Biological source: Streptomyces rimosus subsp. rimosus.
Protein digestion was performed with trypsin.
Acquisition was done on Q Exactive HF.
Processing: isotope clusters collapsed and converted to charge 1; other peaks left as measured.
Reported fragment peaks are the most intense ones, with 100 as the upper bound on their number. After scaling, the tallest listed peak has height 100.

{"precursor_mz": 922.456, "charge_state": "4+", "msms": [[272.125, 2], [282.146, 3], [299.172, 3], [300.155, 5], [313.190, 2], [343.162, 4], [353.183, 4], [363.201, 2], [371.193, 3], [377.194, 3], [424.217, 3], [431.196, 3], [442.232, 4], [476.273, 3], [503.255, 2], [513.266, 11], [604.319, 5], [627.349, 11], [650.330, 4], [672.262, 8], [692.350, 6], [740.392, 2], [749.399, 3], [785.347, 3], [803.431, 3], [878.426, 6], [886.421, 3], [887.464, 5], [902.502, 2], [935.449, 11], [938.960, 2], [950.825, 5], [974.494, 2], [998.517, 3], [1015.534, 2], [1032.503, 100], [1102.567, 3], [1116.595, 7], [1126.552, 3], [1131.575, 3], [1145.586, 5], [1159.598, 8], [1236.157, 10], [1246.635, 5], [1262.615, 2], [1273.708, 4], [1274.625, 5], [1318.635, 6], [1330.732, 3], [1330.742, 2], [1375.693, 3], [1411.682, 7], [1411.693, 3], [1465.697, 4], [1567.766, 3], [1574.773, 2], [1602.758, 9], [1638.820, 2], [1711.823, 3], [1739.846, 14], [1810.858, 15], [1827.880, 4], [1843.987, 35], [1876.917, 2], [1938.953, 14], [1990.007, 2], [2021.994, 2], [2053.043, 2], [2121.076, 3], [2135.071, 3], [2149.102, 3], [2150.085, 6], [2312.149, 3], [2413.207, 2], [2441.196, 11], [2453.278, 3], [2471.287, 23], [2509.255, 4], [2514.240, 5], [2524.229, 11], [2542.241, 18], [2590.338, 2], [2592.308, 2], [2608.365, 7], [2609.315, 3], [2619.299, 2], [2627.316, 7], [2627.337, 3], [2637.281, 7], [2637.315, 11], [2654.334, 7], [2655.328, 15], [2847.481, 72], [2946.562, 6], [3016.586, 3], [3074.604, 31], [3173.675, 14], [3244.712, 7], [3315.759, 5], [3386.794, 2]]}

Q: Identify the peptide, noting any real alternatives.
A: RVEELPYSQTDFHHAKPIYETLPGWSEDITK
Estimated probability: 99%

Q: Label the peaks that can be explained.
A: 1032.503: y9 | 2542.241: b21 | 2655.328: b22 | 1810.858: b15 | 1938.953: b16 | 2524.229: b21-H2O | 2441.196: b20 | 935.449: y8 | 627.349: b5 | 2637.315: b22-H2O | 1602.758: b13 | 672.262: int. PGWSED | 1318.635: b11 | 692.350: y6 | 878.426: y7 | 887.464: b7 | 1246.635: y11 | 1145.586: y10 | 2514.240: a21 | 1465.697: b12 | 476.273: y4 | 1711.823: b29-NH3²⁺ | 2312.149: b19 | 2627.337: a22 | 2149.102: b18 | 974.494: b8 | 2413.207: a20 | 503.255: int. ELPY | 1262.615: b21-H2O²⁺ | 1574.773: a13

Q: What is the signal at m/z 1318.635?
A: The ion b11 gives the peak at m/z 1318.635; it corresponds to the first 11 residues (RVEELPYSQTD), charge 1+.